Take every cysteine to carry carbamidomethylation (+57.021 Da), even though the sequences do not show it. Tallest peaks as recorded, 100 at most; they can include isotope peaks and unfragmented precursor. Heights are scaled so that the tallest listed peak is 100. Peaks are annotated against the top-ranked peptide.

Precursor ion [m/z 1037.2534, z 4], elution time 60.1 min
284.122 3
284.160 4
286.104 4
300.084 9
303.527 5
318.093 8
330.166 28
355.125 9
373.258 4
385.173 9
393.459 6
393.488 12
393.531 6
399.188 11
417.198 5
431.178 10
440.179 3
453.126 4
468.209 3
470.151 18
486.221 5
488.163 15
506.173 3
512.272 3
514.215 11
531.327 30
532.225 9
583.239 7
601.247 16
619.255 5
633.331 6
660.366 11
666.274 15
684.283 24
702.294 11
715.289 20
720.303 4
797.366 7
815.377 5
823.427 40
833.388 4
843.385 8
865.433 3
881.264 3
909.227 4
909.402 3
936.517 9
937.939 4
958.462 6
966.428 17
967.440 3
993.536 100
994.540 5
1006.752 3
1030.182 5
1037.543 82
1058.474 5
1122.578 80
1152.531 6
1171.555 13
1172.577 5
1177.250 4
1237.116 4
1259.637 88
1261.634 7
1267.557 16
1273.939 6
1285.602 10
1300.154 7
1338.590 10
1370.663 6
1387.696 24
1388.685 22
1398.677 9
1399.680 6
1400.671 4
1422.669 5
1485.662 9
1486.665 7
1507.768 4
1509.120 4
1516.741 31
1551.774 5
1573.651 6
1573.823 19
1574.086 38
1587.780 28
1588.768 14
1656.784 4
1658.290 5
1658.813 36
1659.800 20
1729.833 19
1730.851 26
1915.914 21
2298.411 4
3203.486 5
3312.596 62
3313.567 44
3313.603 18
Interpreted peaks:
y3 +VVR: 373.258
y5 +GT: 531.327
y6 +E: 660.366
y7 +Y: 823.427
y8 +I: 936.517
y9 +G: 993.536
y10 +E: 1122.578
y11 +H: 1259.637
y12 +Q: 1387.696
y13 +E: 1516.741
y14 +A: 1587.780
y15 +A: 1658.813
y16 +A: 1729.833
y16^2+: 865.433
y17 +W: 1915.914
y17^2+: 958.462
y23^2+: 1300.154
b3 +TLD: 330.166
b4 +S: 417.198
b5 +D: 532.225
b6 +S: 619.255
b7 +T: 720.303
b8 +L: 833.388
y12-NH3: 1370.663
b4-H2O: 399.188
b5-H2O: 514.215
b6-H2O: 601.247
b7-H2O: 702.294
b8-H2O: 815.377
PEG internal: 284.122
DSD-H2O internal: 300.084
DSD internal: 318.093
PEGT internal: 385.173
LDSD internal: 431.178
y9 iso1: 994.540
y16 iso1: 1730.851
Call: TLDSDSTLPEGTSQDKTNLNIWAAAEQHEGIYEGTVVR (near certain, 99%)
Formula: C177H277N49O66; Bond coverage: 21 of 37; Measured neutral mass: 4144.984 Da
Another precursor seems to contribute: SVDSSLFADSVSMDSSGNLR, charge 2, m/z 1037.47; its peaks: y6 633.331, y9 966.428, y11 1152.531, y12 1267.557, y13 1338.590, y14 1485.662

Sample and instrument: Taxon: Schistosoma mansoni. Proteolysis was carried out with trypsin.